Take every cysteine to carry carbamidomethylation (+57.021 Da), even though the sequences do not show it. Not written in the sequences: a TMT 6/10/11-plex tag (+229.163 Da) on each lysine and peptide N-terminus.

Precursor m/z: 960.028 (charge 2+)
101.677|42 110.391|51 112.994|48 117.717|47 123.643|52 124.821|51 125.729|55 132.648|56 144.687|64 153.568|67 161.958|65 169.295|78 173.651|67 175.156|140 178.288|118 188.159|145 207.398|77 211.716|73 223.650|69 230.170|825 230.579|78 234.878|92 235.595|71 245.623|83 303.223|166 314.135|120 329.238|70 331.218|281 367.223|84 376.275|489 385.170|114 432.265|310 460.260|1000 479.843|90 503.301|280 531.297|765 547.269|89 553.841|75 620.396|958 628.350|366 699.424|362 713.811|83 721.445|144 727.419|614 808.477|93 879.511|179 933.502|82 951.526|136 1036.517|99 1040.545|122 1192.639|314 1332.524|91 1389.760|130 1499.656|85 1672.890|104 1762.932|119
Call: TEAPVPTDASTPFK, very high, 99%
Molecular formula: C81[13C]8H141N17[15N]2O27 | Theoretical neutral mass: 1918.0453 Da | Matched intensity: 71% | Neutral mass: 1918.041 Da
Matched peaks: 460.260 (b2), 620.396 (y3), 230.170 (tag ion), 531.297 (b3), 727.419 (b5), 376.275 (y1), 628.350 (b4), 699.424 (a5), 1192.639 (y9), 432.265 (a2), 331.218 (b1), 503.301 (a3), 879.511 (y6), 303.223 (a1), 721.445 (y4), 1040.545 (b8), 314.135 (int. PTD), 385.170 (int. PTDA), 808.477 (y5)

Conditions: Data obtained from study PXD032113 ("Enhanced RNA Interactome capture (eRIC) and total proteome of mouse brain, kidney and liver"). Sample origin: Mus musculus. Recorded for this sample: strain: C57BL/6J; genotype: wild type. Digestion protease: trypsin. MS instrument: Orbitrap Fusion Lumos.